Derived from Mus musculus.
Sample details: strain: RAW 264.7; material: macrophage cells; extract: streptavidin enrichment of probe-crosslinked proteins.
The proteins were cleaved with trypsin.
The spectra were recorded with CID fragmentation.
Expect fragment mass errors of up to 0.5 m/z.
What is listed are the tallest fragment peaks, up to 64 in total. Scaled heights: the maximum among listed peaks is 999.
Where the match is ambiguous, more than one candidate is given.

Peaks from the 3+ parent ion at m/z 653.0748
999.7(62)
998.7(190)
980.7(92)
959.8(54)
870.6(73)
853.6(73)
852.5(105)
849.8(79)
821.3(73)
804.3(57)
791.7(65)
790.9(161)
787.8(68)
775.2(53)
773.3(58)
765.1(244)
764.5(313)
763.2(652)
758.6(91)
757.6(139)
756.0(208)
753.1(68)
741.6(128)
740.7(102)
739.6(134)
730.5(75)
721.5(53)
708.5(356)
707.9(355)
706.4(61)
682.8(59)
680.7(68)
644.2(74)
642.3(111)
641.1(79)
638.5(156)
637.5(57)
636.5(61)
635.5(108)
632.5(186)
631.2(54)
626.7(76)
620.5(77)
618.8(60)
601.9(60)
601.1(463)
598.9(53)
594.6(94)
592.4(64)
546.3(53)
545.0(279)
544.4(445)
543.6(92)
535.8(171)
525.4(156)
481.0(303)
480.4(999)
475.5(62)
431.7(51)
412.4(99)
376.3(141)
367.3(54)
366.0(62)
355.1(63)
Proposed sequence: TGTGLLLTLQPEK(tmt)K(tmt) (confident)
Chemical formula: C83[13C]8H159N19[15N]2O25 | Calculated mass: 1956.2025 Da | Mass error: +0.0 ppm | Matched intensity: 47% | Species: Mus musculus | Neutral mass: 1956.203 Da | Residues whose order the peaks leave open: T1-T3, L7-T8, P11-K13
Fragment annotation: 376.3 = y1, 959.8 = y4, 480.4 = y4^2, 544.4 = y5^2, 601.1 = y6^2, 707.9 = y8^2, 764.5 = y9^2, 821.3 = y10^2, 849.8 = y11^2, 543.6 = b6, 757.6 = b8, 870.6 = b9, 998.7 = b10, 412.4 = b5-18, 525.4 = b6-18, 638.5 = b7-18, 739.6 = b8-18, 852.5 = b9-18, 980.7 = b10-18, 853.6 = b9-18+i, 999.7 = b10+i